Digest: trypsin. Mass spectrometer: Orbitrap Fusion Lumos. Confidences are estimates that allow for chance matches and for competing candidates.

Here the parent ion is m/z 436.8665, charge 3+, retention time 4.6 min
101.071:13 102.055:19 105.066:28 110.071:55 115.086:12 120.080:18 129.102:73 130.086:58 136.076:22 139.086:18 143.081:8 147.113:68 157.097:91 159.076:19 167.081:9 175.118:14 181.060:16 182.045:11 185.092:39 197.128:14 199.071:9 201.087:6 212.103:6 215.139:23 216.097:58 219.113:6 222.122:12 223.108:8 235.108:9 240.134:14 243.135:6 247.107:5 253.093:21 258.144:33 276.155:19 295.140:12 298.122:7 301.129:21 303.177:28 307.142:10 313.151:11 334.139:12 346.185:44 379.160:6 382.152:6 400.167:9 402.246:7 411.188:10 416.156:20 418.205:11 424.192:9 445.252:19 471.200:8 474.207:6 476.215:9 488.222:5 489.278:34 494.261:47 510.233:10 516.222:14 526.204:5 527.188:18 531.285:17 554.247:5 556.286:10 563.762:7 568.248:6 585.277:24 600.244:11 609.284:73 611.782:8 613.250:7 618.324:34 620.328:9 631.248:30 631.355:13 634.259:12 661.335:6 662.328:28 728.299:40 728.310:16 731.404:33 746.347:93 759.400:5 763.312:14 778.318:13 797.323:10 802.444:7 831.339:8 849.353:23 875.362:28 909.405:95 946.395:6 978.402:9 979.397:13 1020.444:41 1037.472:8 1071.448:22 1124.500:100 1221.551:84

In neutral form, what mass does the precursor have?
1307.578 Da; that is (m/z − 1.00728) times 3.

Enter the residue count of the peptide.
Residues: 11.

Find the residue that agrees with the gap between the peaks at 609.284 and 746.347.
Between the peaks lies a gap of 137.063, matching histidine (H), for which the residue mass is 137.059.

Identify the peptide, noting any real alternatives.
SPSQYHDFAEK 99%

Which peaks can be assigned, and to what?
1124.500: y9
909.405: y7
746.347: y6
157.097: a2
1221.551: y10
129.102: y1-H2O
609.284: y5
147.113: y1
216.097: internal-SQ
130.086: y1-NH3
110.071: imm. H
494.261: y4
1020.444: y8-NH3
728.299: internal-PSQYHD
185.092: b2
258.144: y2-H2O
136.076: imm. Y
253.093: internal-HD
301.129: internal-YH
416.156: internal-YHD
102.055: imm. E
276.155: y2
120.080: imm. F
516.222: internal-SQYH
101.071: imm. Q
334.139: internal-DFA
295.140: internal-PSQ-H2O
313.151: internal-PSQ
510.233: y8-H2O++
797.323: b7-H2O
167.081: b2-H2O
476.215: internal-PSQY
471.200: internal-HDFA
1037.472: y8
379.160: internal-SQY
219.113: internal-FA
201.087: internal-AE

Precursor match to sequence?
m/z calculated: 436.8667. Resulting error: -0.4 ppm.

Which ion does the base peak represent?
Peak m/z 1124.500 -> y9: the last 9 residues (SQYHDFAEK), charge 1+.

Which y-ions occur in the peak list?
y1, y2, y4, y5, y6, y7, y8, y9 and y10.